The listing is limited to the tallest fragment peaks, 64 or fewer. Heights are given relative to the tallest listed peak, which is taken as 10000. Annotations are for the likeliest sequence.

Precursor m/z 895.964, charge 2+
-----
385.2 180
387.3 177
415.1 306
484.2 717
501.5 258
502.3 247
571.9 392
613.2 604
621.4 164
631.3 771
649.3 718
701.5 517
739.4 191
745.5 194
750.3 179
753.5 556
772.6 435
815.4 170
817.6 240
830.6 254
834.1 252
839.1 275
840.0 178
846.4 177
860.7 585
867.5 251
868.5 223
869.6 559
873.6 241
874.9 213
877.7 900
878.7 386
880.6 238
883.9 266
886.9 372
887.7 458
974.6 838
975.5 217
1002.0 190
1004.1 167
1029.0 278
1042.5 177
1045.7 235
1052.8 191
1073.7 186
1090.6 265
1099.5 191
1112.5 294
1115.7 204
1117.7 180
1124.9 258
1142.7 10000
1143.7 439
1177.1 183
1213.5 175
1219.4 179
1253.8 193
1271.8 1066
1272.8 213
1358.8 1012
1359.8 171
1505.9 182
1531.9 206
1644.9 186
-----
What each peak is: y5 = 501.5 | y7 +SI = 701.5 | y8 +A = 772.6 | y10 +SN(+0.98) = 974.6 | y11 +A = 1045.7 | y12 +P = 1142.7 | y12 2+ = 571.9 | y13 +E = 1271.8 | y14 +S = 1358.8 | y15 2+ +F = 753.5 | b6 = 649.3 | b8 +PA = 817.6 | b11 +SN(+0.98)A = 1090.6 | b16 = 1531.9 | y9-H2O = 869.6 | b4-H2O = 415.1 | b6-H2O = 631.3 | y10 M+1 = 975.5 | y12 M+1 = 1143.7 | y14 M+1 = 1359.8
Proposed peptide: EGVFSEPASN(+0.98)ASIAGLIK
Chance of being right: 0.95
Chemical formula: C79H127N19O28; Calculated monoisotopic mass: 1789.9098 Da; Explained intensity: 62%; Protein: Threonine synthase (thrC, A0A0H3KG89); Residues: 282-299; Protein's organism: Staphylococcus aureus; Observed mass: 1789.913 Da; Stretches of unproven order: E1-V3, S9-N10, S12-I13, A14-L16, I17-K18

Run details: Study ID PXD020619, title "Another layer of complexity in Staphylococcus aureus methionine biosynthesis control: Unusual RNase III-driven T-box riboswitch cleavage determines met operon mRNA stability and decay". The analysed material came from Staphylococcus aureus subsp. aureus str. Newman. Recorded for this sample: strain: Newman; material: cells; medium: chemically defined medium without methionine; treatment: methionine addition after methionine deprivation; dose: 10 mM methionine; time: 240 min after methionine addition; method: Orbitrap Elite, label-free. Proteolysis was carried out with trypsin. Fragmentation technique: CID. The fragment scans are low resolution (about ±0.5 m/z).